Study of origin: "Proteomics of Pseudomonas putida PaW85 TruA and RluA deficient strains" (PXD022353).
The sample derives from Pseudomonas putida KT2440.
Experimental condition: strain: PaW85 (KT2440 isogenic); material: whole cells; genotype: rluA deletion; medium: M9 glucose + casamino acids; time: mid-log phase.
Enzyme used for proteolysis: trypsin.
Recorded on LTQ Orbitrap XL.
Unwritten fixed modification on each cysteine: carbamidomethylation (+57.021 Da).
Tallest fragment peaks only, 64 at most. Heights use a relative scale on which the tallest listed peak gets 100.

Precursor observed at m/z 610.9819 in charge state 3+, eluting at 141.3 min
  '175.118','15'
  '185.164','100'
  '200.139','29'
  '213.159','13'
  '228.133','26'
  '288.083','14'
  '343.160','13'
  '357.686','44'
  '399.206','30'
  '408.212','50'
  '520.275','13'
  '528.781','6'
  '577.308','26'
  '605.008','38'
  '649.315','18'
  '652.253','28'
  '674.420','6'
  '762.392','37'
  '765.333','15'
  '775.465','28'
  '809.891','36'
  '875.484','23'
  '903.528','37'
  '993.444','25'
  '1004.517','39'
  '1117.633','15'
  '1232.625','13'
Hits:
  VLGDDVDIEIIEAHHR, more likely than not, 75%
  VLGDDVDIEILEAHHR, less likely, 25%
The I/L forms fit the peaks equally well.
Neutral mass: 1829.924 Da
Fragment ions under the best match:
y1: 175.118
y4: 520.275
y5: 649.315
y6: 762.392
y7: 875.484
y8: 1004.517
y9: 1117.633
y10: 1232.625
y14 2+: 809.891
b2: 213.159
a2: 185.164
int. GDD: 288.083
Looks chimeric with: NLDLIMGCER (2+, m/z 610.79): b2 228.133, b3 343.160, y5 652.253, y6 765.333, y8 993.444